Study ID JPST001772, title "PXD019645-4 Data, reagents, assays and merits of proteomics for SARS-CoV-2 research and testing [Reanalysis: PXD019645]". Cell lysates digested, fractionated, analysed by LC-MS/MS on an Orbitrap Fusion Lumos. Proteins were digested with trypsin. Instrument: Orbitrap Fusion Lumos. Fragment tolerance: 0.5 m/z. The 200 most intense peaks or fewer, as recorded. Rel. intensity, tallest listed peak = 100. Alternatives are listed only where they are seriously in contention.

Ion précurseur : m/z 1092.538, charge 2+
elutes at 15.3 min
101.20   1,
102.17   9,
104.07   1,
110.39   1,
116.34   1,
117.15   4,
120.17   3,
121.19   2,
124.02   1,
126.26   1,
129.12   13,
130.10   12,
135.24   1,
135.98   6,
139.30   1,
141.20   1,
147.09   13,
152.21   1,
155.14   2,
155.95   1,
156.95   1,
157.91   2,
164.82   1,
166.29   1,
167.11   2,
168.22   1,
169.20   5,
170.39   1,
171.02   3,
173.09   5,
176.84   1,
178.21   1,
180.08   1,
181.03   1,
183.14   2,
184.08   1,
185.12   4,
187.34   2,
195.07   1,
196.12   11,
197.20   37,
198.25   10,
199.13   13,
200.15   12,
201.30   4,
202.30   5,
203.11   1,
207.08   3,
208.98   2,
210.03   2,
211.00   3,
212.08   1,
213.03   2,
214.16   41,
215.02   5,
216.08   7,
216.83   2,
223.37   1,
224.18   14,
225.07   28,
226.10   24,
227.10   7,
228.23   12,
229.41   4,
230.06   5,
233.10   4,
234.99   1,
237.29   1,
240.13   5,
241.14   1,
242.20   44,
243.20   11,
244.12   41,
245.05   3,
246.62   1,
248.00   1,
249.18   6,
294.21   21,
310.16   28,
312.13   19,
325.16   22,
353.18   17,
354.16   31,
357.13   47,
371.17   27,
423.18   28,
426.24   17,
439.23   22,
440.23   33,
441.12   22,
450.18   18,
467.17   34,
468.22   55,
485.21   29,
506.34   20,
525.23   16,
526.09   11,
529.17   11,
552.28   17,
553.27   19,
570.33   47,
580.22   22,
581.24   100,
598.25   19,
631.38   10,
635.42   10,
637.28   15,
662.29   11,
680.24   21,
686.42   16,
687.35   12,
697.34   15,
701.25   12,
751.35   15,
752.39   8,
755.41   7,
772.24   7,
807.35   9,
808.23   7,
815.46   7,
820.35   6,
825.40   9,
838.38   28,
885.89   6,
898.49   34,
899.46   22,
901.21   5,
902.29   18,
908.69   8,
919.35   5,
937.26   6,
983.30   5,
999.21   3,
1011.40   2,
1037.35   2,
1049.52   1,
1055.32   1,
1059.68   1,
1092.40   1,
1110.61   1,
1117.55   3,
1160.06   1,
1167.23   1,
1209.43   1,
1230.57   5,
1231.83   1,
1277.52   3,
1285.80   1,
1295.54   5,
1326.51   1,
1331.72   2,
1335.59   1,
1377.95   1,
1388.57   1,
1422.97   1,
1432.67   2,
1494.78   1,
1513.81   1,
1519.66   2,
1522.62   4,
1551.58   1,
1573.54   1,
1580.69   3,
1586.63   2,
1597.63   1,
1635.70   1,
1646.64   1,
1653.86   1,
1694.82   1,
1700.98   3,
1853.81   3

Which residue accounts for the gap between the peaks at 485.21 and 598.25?
The difference is 113.04, which corresponds to leucine or isoleucine (L/I), residue mass 113.08.

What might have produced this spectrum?
QLENLVQELSQSNMM[+15.9949]LYK
Match probability: 98%

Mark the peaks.
b5-NH3 (581.24), b4-NH3 (468.22), y4 (570.33), b2 (242.20), a2 (214.16), b4-H2O (467.17), y15-H2O++ (898.49), b3-NH3 (354.16), b4 (485.21), y3 (423.18), y2 (310.16), b2-NH3 (225.07), b3 (371.17), b5-H2O (580.22), y11++ or b6-NH3 (680.24), b5 (598.25), y4-NH3 (553.27), y7 (902.29), y4-H2O (552.28), b3-H2O (353.18), b6 (697.34), b2-H2O (224.18), y1 (147.09), y1-H2O (129.12), y5 (701.25), b7 (825.40), b7-H2O (807.35), y6 (815.46), immonium Y (135.98), y10 (1230.57), y9 (1117.55)

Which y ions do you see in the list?
y1, y2, y3, y4, y5, y6, y7, y9 and y10.

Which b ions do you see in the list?
b2, b3, b4, b5, b6 and b7.

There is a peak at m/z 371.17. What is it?
m/z 371.17 = b3; the first 3 residues (QLE), charge 1+.